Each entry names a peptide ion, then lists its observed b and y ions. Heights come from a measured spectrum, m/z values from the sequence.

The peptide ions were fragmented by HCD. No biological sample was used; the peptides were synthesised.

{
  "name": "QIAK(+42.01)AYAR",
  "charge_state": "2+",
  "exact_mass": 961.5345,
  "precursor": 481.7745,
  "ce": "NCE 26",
  "ms2": {"175.119": [9, "y1"], "242.150": [20, "b2"], "246.156": [13, "y2"], "313.187": [17, "b3"], "325.685": [15, "y5++"], "361.203": [25, "y6++"], "409.219": [31, "y3"], "417.745": [2, "y7++"], "480.257": [100, "y4"], "650.362": [31, "y5"], "721.399": [100, "y6"], "834.483": [5, "y7"]}
}

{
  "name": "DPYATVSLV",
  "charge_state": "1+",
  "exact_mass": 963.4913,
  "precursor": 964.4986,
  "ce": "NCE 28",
  "ms2": {"213.087": [9, "b2"], "231.170": [3, "y2"], "318.202": [8, "y3"], "376.150": [58, "b3"], "417.271": [3, "y4"], "447.187": [86, "b4"], "518.318": [4, "y5"], "548.235": [100, "b5"], "647.304": [49, "b6"], "734.336": [45, "b7"], "847.420": [14, "b8"]}
}

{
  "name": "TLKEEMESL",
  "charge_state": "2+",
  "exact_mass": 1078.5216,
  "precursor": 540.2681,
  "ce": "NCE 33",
  "ms2": {"132.102": [73, "y1"], "215.139": [16, "b2"], "219.134": [100, "y2"], "343.234": [5, "b3"], "348.177": [2, "y3"], "366.683": [2, "b6++"], "431.205": [2, "b7++"], "472.277": [14, "b4"], "474.721": [2, "b8++"], "601.319": [27, "b5"], "732.360": [24, "b6"], "861.402": [19, "b7"], "865.397": [34, "y7"], "948.434": [8, "b8"], "978.481": [2, "y8"]}
}

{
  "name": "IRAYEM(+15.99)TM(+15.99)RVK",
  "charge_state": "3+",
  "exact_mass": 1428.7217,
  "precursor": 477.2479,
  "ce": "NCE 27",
  "ms2": {"147.113": [25, "y1"], "246.181": [6, "y2"], "270.192": [8, "b2"], "275.163": [2, "y4++"], "317.171": [25, "b5++"], "325.686": [17, "y5++"], "341.230": [6, "b3"], "390.689": [31, "b6++"], "399.204": [27, "y6++"], "402.282": [14, "y3"], "463.725": [2, "y7++"], "504.293": [38, "b4"], "549.318": [26, "y4"], "580.776": [14, "y9++"], "592.781": [35, "b9++"], "633.336": [100, "b5"], "642.315": [42, "b10++"], "650.365": [42, "y5"], "658.826": [7, "y10++"], "780.371": [11, "b6"], "797.401": [5, "y6"], "881.419": [3, "b7"]}
}

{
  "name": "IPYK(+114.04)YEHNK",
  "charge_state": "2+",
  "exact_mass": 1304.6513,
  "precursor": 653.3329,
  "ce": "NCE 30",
  "ms2": {"147.113": [2, "y1"], "211.144": [6, "b2"], "261.156": [10, "y2"], "374.207": [1, "b3"], "398.215": [6, "y3"], "466.733": [3, "y6++"], "527.257": [1, "y4"], "548.265": [8, "y7++"], "580.280": [5, "b8++"], "596.791": [100, "y8++"], "616.345": [3, "b4"], "690.321": [8, "y5"], "932.458": [14, "y6"], "1045.510": [3, "b7"], "1095.522": [15, "y7"], "1192.575": [8, "y8"]}
}

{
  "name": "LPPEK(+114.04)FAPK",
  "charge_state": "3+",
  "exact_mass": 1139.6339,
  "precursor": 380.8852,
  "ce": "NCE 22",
  "ms2": {"147.113": [3, "y1"], "211.144": [18, "b2"], "244.166": [18, "y2"], "315.203": [7, "y3"], "340.192": [2, "b5++"], "352.708": [1, "y5++"], "437.239": [16, "b4"], "449.245": [1, "b7++"], "462.271": [9, "y4"], "465.756": [100, "y7++"], "514.282": [53, "y8++"], "704.409": [3, "y5"], "833.452": [3, "y6"], "930.504": [2, "y7"]}
}